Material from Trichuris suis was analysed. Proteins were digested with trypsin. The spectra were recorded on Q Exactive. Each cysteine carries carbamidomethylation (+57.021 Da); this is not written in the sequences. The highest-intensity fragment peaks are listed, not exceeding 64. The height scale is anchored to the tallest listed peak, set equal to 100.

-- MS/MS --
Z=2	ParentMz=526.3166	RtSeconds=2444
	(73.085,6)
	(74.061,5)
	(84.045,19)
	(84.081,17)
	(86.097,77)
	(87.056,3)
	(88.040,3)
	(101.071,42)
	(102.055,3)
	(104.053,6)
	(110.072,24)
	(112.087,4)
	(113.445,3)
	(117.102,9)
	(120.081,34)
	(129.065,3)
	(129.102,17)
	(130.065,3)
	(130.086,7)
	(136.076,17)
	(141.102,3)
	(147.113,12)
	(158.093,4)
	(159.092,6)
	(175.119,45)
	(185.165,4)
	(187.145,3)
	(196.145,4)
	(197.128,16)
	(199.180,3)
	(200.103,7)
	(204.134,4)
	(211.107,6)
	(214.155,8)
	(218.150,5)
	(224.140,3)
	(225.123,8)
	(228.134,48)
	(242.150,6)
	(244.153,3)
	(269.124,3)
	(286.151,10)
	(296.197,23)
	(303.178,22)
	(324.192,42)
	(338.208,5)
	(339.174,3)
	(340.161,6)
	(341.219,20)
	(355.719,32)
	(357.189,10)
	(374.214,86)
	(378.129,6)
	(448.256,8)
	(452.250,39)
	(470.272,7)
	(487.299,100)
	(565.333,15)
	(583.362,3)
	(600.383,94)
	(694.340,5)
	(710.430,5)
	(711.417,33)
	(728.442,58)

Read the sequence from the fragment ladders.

The precursor, m/z 526.3166 with charge state 2+, has neutral mass 1050.619 Da.

Take water plus a proton (19.018) as the start and read the y series from the C-terminus:
y1 175.119: +156.101 = R
y2 303.178: +128.059 = Q
y3 374.214: +71.036 = A
y4 487.299: +113.085 = L/I
y5 600.383: +113.084 = L/I
y6 728.442: +128.059 = Q
Between the last y ion and the whole peptide (MH+): 323.18 = an unread stretch

b series from the N-terminal end, starting value H+ (1.007):
b ion 225.123: +224.116 = an unread stretch
b ion 324.192: +99.069 = V
b ion 452.250: +128.058 = Q
b ion 565.333: +113.083 = L/I

Sequence with mass gaps: <gap 224.116>VQLLAQR. L is written for L/I.

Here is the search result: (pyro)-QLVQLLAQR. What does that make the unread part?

224.116 = (pyro)-QL (calculated 224.116)
The whole peptide comes to 1050.619 Da, against 1050.619 measured.

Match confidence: very strong, 99%
Matched peaks: 487.299 is y4 | 600.383 is y5 | 374.214 is y3 | 86.097 is immonium L/I | 728.442 is y6 | 228.134 is int. VQ | 175.119 is y1 | 101.071 is immonium Q | 324.192 is b3 | 452.250 is b4 | 711.417 is y6-NH3 | 296.197 is a3 | 303.178 is y2 | 341.219 is int. LVQ | 84.045 is a1 | 197.128 is a2 | 565.333 is b5 | 286.151 is y2-NH3 | 357.189 is y3-NH3 | 214.155 is int. QL-CO | 225.123 is b2 | 200.103 is int. AQ | 470.272 is y4-NH3 | 242.150 is int. QL | 158.093 is y1-NH3 | 112.087 is immonium R-NH3 | 583.362 is y5-NH3 | 244.153 is y4 2+